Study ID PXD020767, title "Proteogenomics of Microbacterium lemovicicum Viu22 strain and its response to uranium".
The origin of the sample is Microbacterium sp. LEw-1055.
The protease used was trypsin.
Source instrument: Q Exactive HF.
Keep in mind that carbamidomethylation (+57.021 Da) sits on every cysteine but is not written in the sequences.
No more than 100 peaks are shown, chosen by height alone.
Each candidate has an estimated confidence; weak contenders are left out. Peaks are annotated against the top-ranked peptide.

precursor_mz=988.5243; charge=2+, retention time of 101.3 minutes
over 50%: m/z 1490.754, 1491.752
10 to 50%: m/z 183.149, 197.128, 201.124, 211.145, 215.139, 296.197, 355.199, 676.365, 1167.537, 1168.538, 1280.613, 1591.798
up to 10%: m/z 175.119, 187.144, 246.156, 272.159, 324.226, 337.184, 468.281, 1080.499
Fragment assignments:
mz,ion
175.119,y1
246.156,y2
676.365,y6
1080.499,y10
1167.537,y11
1280.613,y12
1490.754,y14
1591.798,y15
215.139,b2
197.128,b2-H2O
296.197,b3-H2O
468.281,b5-H2O
187.144,a2
183.149,PL-CO internal
201.124,TV internal
211.145,PL internal
272.159,TVA internal
324.226,PLL internal
1168.538,y11 13C
1491.752,y14 13C
ID: ITVATPLLSSAMDTVTEAR - confident
Modifications: none; Chemical formula: C84H146N22O30S; Explained intensity: 96%; Bond coverage: 9 of 18; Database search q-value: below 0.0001; Protein: Inosine-5'-monophosphate dehydrogenase (guaB, A0A147F0E8); Precursor neutral mass: 1975.034 Da